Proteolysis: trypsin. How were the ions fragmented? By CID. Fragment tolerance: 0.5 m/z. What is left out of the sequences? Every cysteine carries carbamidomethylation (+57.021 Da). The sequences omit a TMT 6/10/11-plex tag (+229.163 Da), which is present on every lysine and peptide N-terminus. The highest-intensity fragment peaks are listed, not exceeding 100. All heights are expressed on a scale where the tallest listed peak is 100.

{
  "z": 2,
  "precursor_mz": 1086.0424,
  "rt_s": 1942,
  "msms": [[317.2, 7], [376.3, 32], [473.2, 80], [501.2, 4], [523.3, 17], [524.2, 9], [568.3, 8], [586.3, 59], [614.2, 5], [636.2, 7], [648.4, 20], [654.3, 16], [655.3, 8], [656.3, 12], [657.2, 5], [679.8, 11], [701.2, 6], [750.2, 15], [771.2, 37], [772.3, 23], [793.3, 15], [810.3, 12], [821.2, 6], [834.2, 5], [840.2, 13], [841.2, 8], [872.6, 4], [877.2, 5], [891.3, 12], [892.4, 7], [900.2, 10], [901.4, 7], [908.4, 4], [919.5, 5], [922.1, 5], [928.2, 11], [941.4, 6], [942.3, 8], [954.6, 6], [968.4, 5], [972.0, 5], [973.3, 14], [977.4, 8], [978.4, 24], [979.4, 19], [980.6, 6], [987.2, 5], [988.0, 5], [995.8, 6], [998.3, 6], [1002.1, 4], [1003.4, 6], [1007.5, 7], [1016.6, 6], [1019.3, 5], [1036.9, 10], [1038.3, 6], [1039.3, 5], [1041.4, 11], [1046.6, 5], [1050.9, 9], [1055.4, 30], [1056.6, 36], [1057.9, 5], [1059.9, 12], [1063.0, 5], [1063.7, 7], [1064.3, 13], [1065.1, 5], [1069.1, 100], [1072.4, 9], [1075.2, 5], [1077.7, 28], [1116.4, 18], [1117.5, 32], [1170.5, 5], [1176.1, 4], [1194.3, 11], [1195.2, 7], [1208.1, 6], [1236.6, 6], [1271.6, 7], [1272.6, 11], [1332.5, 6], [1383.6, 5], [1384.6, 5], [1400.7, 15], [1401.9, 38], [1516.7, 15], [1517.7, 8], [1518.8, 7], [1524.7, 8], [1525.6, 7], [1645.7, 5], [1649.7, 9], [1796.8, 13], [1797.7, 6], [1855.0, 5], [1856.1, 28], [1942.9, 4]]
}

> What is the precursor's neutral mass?
Applying (m/z − 1.00728) × 2 yields 2170.070 Da.

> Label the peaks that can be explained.
376.3 = y1+ +K; 523.3 = y2+ +F; 654.3 = y3+ +M; 941.4 = y5+ +TW; 1055.4 = y6+ +N; 1170.5 = y7+ +D; 1271.6 = y8+ +T; 1400.7 = y9+ +E; 928.2 = y13++; 317.2 = b1+ +S; 656.3 = b4+ +PLE; 771.2 = b5+ +D; 900.2 = b6+ +E; 1116.4 = b8+ +TD; 1383.6 = y9-NH3+; 1077.7 = precursor-NH3++; 655.3 = y3+ isotope; 657.2 = b4+ isotope; 772.3 = b5+ isotope; 901.4 = b6+ isotope; 1384.6 = y9-NH3+ isotope

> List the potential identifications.
SPLEDETDNTWMFK [0.99]

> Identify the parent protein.
Uncharacterized protein KIAA1671 (KIAA1671, Q9BY89), residues 1675 to 1688.